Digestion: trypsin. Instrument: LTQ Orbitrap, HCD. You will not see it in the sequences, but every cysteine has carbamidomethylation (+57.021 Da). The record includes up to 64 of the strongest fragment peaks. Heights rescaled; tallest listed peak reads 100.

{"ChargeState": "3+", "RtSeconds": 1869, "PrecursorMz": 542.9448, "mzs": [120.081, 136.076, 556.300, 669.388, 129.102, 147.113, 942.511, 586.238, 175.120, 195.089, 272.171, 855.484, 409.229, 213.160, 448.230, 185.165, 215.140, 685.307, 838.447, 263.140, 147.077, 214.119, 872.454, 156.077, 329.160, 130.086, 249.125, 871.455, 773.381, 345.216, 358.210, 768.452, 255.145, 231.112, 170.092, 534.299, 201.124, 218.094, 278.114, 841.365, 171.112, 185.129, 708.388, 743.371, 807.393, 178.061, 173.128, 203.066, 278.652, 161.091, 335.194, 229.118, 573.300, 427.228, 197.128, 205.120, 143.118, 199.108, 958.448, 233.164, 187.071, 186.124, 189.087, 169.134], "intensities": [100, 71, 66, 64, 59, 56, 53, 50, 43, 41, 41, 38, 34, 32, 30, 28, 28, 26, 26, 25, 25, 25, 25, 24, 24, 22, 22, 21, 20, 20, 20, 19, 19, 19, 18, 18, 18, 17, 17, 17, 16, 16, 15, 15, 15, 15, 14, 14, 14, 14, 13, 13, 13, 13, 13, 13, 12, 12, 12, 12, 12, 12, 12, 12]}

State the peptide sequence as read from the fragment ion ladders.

With m/z 542.9448 and charge 3+, the precursor has a neutral mass of 1625.813 Da.

y-ion ladder, read starting at the C-terminus, from H2O plus a proton (19.018):
y1 175.120: +156.102 = R
y2 272.171: +97.051 = P
y3 409.229: +137.058 = H
y4 556.300: +147.071 = F
y5 669.388: +113.088 = L/I
y6 768.452: +99.064 = V
y7 855.484: +87.032 = S
y8 942.511: +87.027 = S
The last y ion falls 684.31 short of MH+, which corresponds to an open gap

Reading from the N-terminal end, the b series starts at a proton (1.007):
b2 195.089: +194.082 = a gap, perhaps G + H
b? 586.238: +391.149 = an open gap
b? 685.307: +99.069 = V
b? 958.448: +273.141 = an open gap

Result: [194.082 Da][391.149 Da]VSSVLFHPR, incomplete where a mass is shown. L is written for L/I.

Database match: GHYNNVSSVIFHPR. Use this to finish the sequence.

Gap 194.082 -> GH (194.080)
Gap 391.149 -> YNN (391.149)
Calculated mass 1625.806 Da; observed 1625.813 Da.

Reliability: 99%
Assigned peaks: y1 (175.120) | y2 (272.171) | y3 (409.229) | y3^2 (205.120) | y4 (556.300) | y4^2 (278.652) | y5 (669.388) | y5^2 (335.194) | y6 (768.452) | y7 (855.484) | y8 (942.511) | b2 (195.089) | b5 (586.238) | b6 (685.307) | b9 (958.448) | y2-NH3 (255.145) | y7-NH3 (838.447) | b8-H2O (841.365) | int. VI-CO (185.165) | int. NV-CO (186.124) | int. VI (213.160) | int. NV (214.119) | int. YN (278.114) | immonium F (120.081) | immonium Y (136.076)